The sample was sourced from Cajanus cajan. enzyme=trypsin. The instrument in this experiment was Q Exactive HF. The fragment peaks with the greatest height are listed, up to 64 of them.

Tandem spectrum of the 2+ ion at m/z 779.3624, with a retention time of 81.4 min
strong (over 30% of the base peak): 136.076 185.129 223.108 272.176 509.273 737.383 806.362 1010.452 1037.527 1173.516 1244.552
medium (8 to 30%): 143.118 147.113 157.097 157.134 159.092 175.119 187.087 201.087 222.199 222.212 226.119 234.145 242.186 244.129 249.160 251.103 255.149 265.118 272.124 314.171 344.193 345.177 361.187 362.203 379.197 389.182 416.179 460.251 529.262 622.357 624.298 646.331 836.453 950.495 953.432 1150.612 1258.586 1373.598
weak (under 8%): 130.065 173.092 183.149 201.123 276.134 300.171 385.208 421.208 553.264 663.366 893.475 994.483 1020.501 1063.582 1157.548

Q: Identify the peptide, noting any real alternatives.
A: LAEAYGFC(+57.02)WGVER (confidence 0.99)

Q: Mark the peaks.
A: 1010.452 y_8 | 136.076 immonium Y | 1173.516 y_9 | 1244.552 y_10 | 185.129 b_2 | 806.362 y_6 | 953.432 y_7 | 157.134 a_2 | 646.331 y_5 | 1373.598 y_11 | 460.251 y_4 | 175.119 y_1 | 314.171 b_3 | 272.124 int. AEA | 159.092 immonium W | 385.208 b_4
Likely co-fragmented peptide: GVSYISNVDLFQSK, 2+, precursor 778.90. Ions: 147.113 y_1 | 157.097 b_2 | 234.145 y_2 | 244.129 b_3 | 362.203 y_3 | 509.273 y_4 | 622.357 y_5 | 737.383 y_6 | 836.453 y_7 | 950.495 y_8 | 1037.527 y_9 | 1150.612 y_10